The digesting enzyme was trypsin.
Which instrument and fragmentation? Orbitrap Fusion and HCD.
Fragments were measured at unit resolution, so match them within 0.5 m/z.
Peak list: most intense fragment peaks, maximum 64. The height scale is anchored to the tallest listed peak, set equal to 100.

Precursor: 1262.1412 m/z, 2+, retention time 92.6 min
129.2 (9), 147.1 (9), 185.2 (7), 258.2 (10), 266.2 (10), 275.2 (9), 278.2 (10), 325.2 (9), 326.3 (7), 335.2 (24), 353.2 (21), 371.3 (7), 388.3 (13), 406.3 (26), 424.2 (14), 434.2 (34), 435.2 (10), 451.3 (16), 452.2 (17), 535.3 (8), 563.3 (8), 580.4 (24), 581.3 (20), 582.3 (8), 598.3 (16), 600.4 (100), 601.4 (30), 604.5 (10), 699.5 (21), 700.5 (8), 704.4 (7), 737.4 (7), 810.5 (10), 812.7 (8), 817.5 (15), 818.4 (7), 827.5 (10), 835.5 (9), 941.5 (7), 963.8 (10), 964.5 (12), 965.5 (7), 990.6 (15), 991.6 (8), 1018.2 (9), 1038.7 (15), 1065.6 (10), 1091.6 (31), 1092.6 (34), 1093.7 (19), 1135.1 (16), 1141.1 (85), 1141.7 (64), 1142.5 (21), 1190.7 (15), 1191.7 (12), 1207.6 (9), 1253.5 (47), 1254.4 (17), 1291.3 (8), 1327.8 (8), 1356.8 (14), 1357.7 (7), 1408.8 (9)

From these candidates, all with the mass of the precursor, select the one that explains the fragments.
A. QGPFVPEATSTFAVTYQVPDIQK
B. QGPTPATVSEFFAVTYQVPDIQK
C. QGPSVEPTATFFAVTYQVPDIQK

Result: C, QGPSVEPTATFFAVTYQVPDIQK.

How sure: 99%
Marked peaks: {"y1": 147.1, "y2": 275.2, "y3": 388.3, "y5": 600.4, "y6": 699.5, "y7": 827.5, "y8": 990.6, "y9": 1091.6, "y10": 1190.7, "y12": 1408.8, "y17++": 963.8, "b6": 598.3, "y1-H2O": 129.2, "y2-NH3": 258.2, "y3-NH3": 371.3, "y7-NH3": 810.5, "b3-NH3": 266.2, "b4-NH3": 353.2, "b5-H2O": 451.3, "b5-NH3": 452.2, "b6-H2O": 580.4, "precursor-H2O++": 1253.5, "y5 iso1": 601.4, "y6 iso1": 700.5, "y8 iso1": 991.6, "y10 iso1": 1191.7}